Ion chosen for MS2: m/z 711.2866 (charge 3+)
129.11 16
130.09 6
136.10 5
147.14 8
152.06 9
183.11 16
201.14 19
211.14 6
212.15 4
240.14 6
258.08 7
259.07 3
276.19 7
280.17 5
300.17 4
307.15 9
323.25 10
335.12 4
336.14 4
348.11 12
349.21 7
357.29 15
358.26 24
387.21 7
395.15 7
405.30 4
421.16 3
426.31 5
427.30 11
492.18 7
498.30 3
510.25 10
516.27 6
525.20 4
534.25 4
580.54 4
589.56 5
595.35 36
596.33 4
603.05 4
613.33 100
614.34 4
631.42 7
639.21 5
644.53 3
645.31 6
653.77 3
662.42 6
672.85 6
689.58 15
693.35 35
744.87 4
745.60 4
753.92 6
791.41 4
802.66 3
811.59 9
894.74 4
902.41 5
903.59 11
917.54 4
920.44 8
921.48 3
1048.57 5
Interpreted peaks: y1 (147.14); y2 (276.19); y3 (405.30); y4 (534.25); y6 (791.41); y7 (920.44); y8 (1048.57); y10++ (653.77); y11++ (689.58); y12++ (753.92); y13++ (811.59); y1-H2O (129.11); y7-H2O (902.41); y15-H3PO4++ (903.59); b2-H2O (211.14); a2 (201.14); y7 isotope (921.48)
Putative peptide: EVS[+79.9663]DDEAEEKEEKEEEK
Probability correct: 99%
Molecular formula: C82H131N20O44P | Theoretical neutral mass: 2130.8366 Da | Precursor error: +0.7 ppm | Protein match: Heat shock protein HSP 90-alpha (Hsp90aa1, P07901) | Species: Mus musculus | Order taken from the database: E1-D4, E12-K13

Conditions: Material from Mus musculus was analysed. Instrument = Orbitrap Fusion Lumos. Low-resolution MS/MS; allow 0.5 m/z on fragment masses.